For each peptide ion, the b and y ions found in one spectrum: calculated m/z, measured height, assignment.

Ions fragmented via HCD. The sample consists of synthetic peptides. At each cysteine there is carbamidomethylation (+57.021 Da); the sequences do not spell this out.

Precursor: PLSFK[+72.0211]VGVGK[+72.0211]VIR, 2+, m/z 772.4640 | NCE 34
800.499,100.00% y(7)+;
899.567,88.38% y(8)+;
1333.784,84.91% y(11)+;
1099.683,44.19% y(9)+;
175.119,40.87% y(1)+;
298.176,38.67% b(3)+;
211.144,34.40% b(2)+;
1246.752,26.90% y(10)+;
644.409,25.37% y(5)+;
1446.868,13.81% y(12)+;
288.203,13.70% y(2)+;
645.361,13.24% b(5)+;
743.477,10.78% y(6)+;
445.245,8.24% b(4)+

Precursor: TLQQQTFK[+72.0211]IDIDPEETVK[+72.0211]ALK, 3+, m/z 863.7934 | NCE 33
1086.604,100.00% y(9)+;
147.113,72.95% y(1)+;
1542.826,50.83% y(13)+;
860.509,46.00% y(7)+;
1201.631,45.48% y(10)+;
215.139,34.55% b(2)+;
260.197,32.50% y(2)+;
599.315,29.88% b(5)+;
543.806,28.34% y(9)++;
531.350,24.18% y(4)+;
471.256,18.16% b(4)+

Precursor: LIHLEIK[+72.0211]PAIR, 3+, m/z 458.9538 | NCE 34
456.293,100.00% y(4)+;
606.361,29.93% b(5)+;
364.234,24.17% b(3)+;
175.119,15.42% y(1)+;
719.445,12.22% b(6)+;
477.318,9.64% b(4)+;
359.240,8.42% y(3)+;
228.650,6.81% y(4)++;
288.203,4.19% y(2)+;
656.409,3.46% y(5)+;
227.175,1.31% b(2)+;
898.536,1.09% y(7)+;
328.708,0.88% y(5)++;
1011.620,0.68% y(8)+;
769.493,0.66% y(6)+

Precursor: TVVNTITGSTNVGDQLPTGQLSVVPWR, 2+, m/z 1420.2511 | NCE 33
458.251,100.00% y(3)+;
1239.684,85.30% y(11)+;
557.319,31.69% y(4)+;
175.119,25.90% y(1)+;
1652.875,20.92% y(15)+;
1352.769,16.63% y(12)+;
743.420,15.42% y(6)+;
1480.827,10.48% y(13)+;
201.123,10.42% b(2)+;
856.504,9.77% y(7)+;
656.388,8.45% y(5)+;
1041.584,8.30% y(9)+;
515.282,7.50% b(5)+;
300.192,6.21% b(3)+

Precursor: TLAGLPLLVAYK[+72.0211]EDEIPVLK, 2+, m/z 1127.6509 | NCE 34
456.318,100.00% y(4)+;
343.198,33.64% b(4)+;
215.139,25.90% b(2)+;
1376.731,22.94% y(11)+;
260.197,18.05% y(2)+;
1798.984,15.60% b(16)+;
1799.020,15.60% y(15)+;
1475.799,15.12% y(12)+;
1305.694,15.11% y(10)+;
1142.630,11.05% y(9)+;
456.282,9.18% b(5)+;
942.514,8.33% y(8)+;
698.445,7.87% y(6)+;
569.402,7.38% y(5)+;
147.113,7.27% y(1)+;
813.472,6.88% y(7)+;
1588.883,6.70% y(13)+;
286.176,5.84% b(3)+;
666.419,4.32% b(7)+;
359.265,3.36% y(3)+;
779.503,2.85% b(8)+

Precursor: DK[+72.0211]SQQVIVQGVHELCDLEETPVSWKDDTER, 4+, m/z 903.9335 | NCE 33
1232.591,100.00% y(10)+;
316.150,70.46% b(2)+;
1036.469,49.22% y(8)+;
175.119,47.92% y(1)+;
616.799,44.70% y(10)++;
403.182,33.52% b(3)+;
405.209,27.73% y(3)+;
667.323,25.73% y(11)++;
635.263,22.83% y(5)+;
763.358,20.98% y(6)+;
1333.638,19.79% y(11)+;
520.236,19.31% y(4)+;
949.437,17.90% y(7)+;
317.151,14.15% y(7)+++;
659.299,12.77% b(5)+;
1289.129,12.31% b(22)++;
1462.681,11.84% y(12)+;
475.222,11.45% y(7)++;
1591.724,11.04% y(13)+;
731.844,8.57% y(12)++;
758.368,8.56% b(6)+;
304.162,6.49% y(2)+

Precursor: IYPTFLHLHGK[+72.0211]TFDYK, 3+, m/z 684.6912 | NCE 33
310.176,100.00% y(2)+;
888.459,54.74% y(14)++;
1067.516,44.82% y(8)+;
930.457,32.59% y(7)+;
839.933,30.25% y(13)++;
1180.600,27.05% y(9)+;
789.409,25.61% y(12)++;
147.113,22.79% y(1)+;
659.333,21.88% y(10)++;
1317.659,21.52% y(10)+;
277.155,18.20% b(2)+;
715.875,16.14% y(11)++;
425.203,11.38% y(3)+;
673.319,11.37% y(5)+;
572.271,7.62% y(4)+;
534.261,6.70% y(8)++;
873.435,5.34% y(6)+;
590.803,4.15% y(9)++;
1430.743,4.09% y(11)+;
969.991,2.89% y(15)++;
1577.811,2.18% y(12)+

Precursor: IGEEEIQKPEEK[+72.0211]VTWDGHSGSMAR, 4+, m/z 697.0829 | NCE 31
929.923,100.00% y(16)++;
891.413,77.93% y(23)+++;
171.113,74.76% b(2)+;
608.282,53.08% y(6)+;
401.685,31.27% y(8)++;
1204.516,29.22% y(11)+;
917.389,28.03% y(9)+;
786.378,26.51% y(20)+++;
1103.469,26.51% y(10)+;
802.362,26.27% y(8)+;
602.762,24.87% y(11)++;
521.250,24.57% y(5)+;
552.238,22.58% y(10)++;
175.119,22.05% y(1)+;
662.983,21.08% y(17)+++;
300.155,21.04% b(3)+;
402.177,20.52% y(11)+++;
993.971,19.92% y(17)++;
816.875,19.65% y(14)++;
652.296,18.24% y(12)++;
872.406,18.04% y(22)+++;
743.364,17.59% y(19)+++;
459.198,16.83% y(9)++;
373.174,16.35% y(7)++;
429.198,15.59% b(4)+;
558.241,14.55% b(5)+;
829.392,14.31% y(21)+++;
1058.000,13.17% y(18)++;
1114.542,12.45% y(19)++;
752.354,12.05% y(13)++;
620.284,11.87% y(16)+++;
671.325,8.56% b(6)+;
745.341,6.39% y(7)+;
705.669,5.77% y(18)+++;
246.156,4.47% y(2)+;
377.197,3.20% y(3)+;
1243.584,2.79% y(21)++;
1153.573,2.17% b(10)+;
501.905,2.06% y(13)+++;
881.397,1.68% y(15)++;
799.383,1.64% b(7)+;
1632.744,1.17% y(14)+;
1303.585,0.81% y(12)+;
577.290,0.75% b(10)++;
1858.839,0.48% y(16)+

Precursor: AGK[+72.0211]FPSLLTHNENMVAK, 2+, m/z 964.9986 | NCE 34
329.182,100.00% b(3)+;
1453.747,23.47% y(13)+;
218.150,12.71% y(2)+;
1043.494,11.74% y(9)+;
147.113,11.46% y(1)+;
942.446,10.79% y(8)+;
805.387,10.09% y(7)+;
448.259,6.18% y(4)+;
1156.578,6.04% y(10)+;
727.377,4.71% y(13)++;
1356.694,4.40% y(12)+;
317.218,4.08% y(3)+;
476.250,3.81% b(4)+;
691.344,3.70% y(6)+;
562.302,3.42% y(5)+;
129.066,3.10% b(2)+;
1600.815,2.88% y(14)+;
1269.662,2.71% y(11)+;
678.851,1.78% y(12)++;
773.419,1.45% b(7)+;
1612.779,1.17% b(14)+;
800.911,1.14% y(14)++;
471.727,1.07% y(8)++;
1481.738,1.05% b(13)+;
1238.653,0.93% b(11)+

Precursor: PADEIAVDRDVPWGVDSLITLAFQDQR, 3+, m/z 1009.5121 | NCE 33
978.500,100.00% y(8)+;
303.178,96.73% y(2)+;
1181.580,84.13% b(11)+;
1091.584,68.16% y(9)+;
764.369,63.96% y(6)+;
1082.511,60.06% b(10)+;
413.167,52.10% b(4)+;
693.331,43.26% y(5)+;
877.453,38.55% y(7)+;
284.124,36.35% b(3)+;
1291.700,26.46% y(11)+;
1406.727,23.28% y(12)+;
761.370,20.62% b(14)++;
1204.668,15.53% y(10)+;
175.119,15.44% y(1)+;
169.097,14.53% b(2)+;
526.251,11.96% b(5)+;
541.759,11.32% b(10)++;
1251.143,10.05% y(22)++;
639.820,9.74% b(12)++;
546.263,9.61% y(4)+;
597.288,9.58% b(6)+;
1562.817,9.17% y(14)+;
1521.733,8.83% b(14)+;
868.418,7.30% b(16)++;
1464.712,6.96% b(13)+;
811.383,6.77% b(8)+;
418.204,6.74% y(3)+;
1307.685,6.51% y(23)++;
1215.624,6.19% y(21)++;
1429.720,5.95% y(25)++;
911.934,5.40% b(17)++;
967.484,4.97% b(9)+;
1620.802,4.22% b(15)+;
696.356,4.06% b(7)+;
591.293,3.90% b(11)++;
1278.632,3.63% b(12)+;
732.859,3.45% b(13)++;
1735.829,3.07% b(16)+

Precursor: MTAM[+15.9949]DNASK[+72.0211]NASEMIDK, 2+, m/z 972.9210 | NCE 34
262.140,100.00% y(2)+;
907.401,71.00% y(16)++;
907.419,71.00% y(8)+;
1194.567,66.26% y(10)+;
722.339,62.84% y(6)+;
1107.535,50.20% y(9)+;
506.264,46.70% y(4)+;
1265.604,45.51% y(11)+;
147.113,45.04% y(1)+;
375.224,43.14% y(3)+;
793.376,37.87% y(7)+;
304.133,37.21% b(3)+;
1494.674,25.46% y(13)+;
1379.647,24.72% y(12)+;
233.095,19.37% b(2)+;
635.307,18.09% y(5)+

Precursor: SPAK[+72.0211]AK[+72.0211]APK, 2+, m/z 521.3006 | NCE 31
477.785,100.00% y(8)++;
244.166,75.39% y(2)+;
857.509,56.74% y(7)+;
185.092,53.52% b(2)+;
586.356,52.29% y(5)+;
147.113,34.08% y(1)+;
786.472,30.25% y(6)+;
256.129,26.81% b(3)+;
315.203,26.10% y(3)+;
429.258,22.39% y(7)++;
456.245,12.30% b(4)+;
515.319,10.64% y(4)+;
798.436,5.95% b(7)+;
527.282,5.54% b(5)+;
727.398,4.14% b(6)+;
954.562,3.83% y(8)+;
364.203,2.66% b(6)++;
393.740,2.31% y(6)++